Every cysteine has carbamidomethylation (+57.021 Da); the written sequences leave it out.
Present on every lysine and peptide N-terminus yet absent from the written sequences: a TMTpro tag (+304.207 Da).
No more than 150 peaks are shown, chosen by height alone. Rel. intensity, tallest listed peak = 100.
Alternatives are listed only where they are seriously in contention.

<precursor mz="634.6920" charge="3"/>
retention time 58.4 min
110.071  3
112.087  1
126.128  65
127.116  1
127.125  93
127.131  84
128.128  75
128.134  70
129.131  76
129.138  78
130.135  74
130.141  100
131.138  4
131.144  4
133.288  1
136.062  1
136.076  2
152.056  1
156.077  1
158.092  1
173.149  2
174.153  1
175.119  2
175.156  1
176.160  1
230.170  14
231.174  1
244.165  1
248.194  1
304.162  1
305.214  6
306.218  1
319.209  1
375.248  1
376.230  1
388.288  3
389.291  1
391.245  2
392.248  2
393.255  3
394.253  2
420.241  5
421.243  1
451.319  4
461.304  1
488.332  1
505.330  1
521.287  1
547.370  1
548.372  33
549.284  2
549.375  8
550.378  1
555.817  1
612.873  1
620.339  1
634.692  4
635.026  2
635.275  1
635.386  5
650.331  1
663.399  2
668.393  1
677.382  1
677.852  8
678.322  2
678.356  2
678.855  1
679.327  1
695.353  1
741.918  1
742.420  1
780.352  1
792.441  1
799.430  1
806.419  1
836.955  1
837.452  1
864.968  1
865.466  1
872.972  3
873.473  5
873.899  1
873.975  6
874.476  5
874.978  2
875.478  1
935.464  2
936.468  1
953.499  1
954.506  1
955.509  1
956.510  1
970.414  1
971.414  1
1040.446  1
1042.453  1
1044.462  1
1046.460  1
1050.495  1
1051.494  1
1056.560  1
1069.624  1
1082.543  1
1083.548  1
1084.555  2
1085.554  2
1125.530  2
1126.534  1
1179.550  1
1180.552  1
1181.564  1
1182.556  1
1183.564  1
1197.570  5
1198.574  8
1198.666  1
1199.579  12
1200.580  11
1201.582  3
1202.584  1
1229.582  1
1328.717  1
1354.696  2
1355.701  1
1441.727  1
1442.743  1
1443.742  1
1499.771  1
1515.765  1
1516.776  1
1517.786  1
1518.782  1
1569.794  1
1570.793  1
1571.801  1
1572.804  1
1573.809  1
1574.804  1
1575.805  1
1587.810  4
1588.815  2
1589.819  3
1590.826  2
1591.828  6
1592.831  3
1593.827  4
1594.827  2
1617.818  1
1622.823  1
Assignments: y(1) +K (451.32), y(2) +P (548.37), y(3) +D (663.40), y(4) +E (792.44), y(5)++ +K (612.87), y(7)++ +EE (741.92), b(1) +D (420.24), b(2) +E (549.28), b(3) +E (678.32), b(4)++ +K (555.82), b(5)++ +E (620.34), b(6) +D (1354.70), b(6)++ (677.85), y(6)-H2O++ (668.39), a(1) (392.25), a(2) (521.29), a(3) (650.33), parent+++ (634.69), int KED (677.38), int EKED (806.42), whole tag (305.21), reporter (126.13), reporter (127.13), reporter (127.13), reporter (128.13), reporter (128.13), reporter (129.13), reporter (129.14), reporter (130.14), reporter (130.14), reporter (131.14), reporter (131.14), whole tag isotope (306.22), b(1) isotope (421.24), y(2) isotope (549.38), y(2) 2nd isotope (550.38), parent+++ isotope (635.03), b(6)++ isotope (678.36), b(6)++ 2nd isotope (678.86), b(3) isotope (679.33), y(7)++ isotope (742.42), b(6) isotope (1355.70)
Sequences that fit:
  DEEKEDPK [very high]
Formula: C64[13C]21H139N13[15N]6O28
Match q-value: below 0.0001
From protein: Nucleosome assembly protein 1-like 1 (NAP1L1, P55209)
Position in protein: 158-165
Residues whose order the peaks leave open: none

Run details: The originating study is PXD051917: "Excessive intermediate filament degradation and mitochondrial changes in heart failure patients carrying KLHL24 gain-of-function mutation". The sample analysed here came from Homo sapiens. Cleavage enzyme: trypsin. Fragment spectra were generated by HCD and measured on Orbitrap Exploris 480.